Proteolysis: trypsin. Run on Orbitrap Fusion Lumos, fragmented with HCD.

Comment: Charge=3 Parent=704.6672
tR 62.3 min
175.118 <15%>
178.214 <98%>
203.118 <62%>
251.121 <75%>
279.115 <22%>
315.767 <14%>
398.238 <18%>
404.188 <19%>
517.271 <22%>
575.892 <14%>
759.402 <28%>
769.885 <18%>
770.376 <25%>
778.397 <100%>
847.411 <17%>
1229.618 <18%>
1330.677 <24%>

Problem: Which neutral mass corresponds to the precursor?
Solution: Taking the proton mass 1.00728 off the m/z and then multiplying by 3 gives 2110.980 Da.

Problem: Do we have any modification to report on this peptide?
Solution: Yes. To report: a diglycine remnant of ubiquitin on K12.

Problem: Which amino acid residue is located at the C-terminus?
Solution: Residue: arginine (R).

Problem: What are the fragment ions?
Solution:
y12^2: 778.397
a2: 251.121
y5: 759.402
y10: 1330.677
b2: 279.115
y4: 517.271
y3: 404.188
y12-NH3^2: 769.885
y9: 1229.618
y1: 175.118

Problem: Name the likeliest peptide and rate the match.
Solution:
* FMYDPQTDQNIK(gg)INDR (confident, 99%)

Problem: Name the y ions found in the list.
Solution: y1, y3, y4, y5, y9, y10 and y12.

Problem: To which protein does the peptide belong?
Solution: Ubiquitin carboxyl-terminal hydrolase 7 (USP7, Q93009), residues 409 to 424.

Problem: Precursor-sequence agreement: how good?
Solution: The calculated m/z comes out at 704.6653, for an error of +2.6 ppm.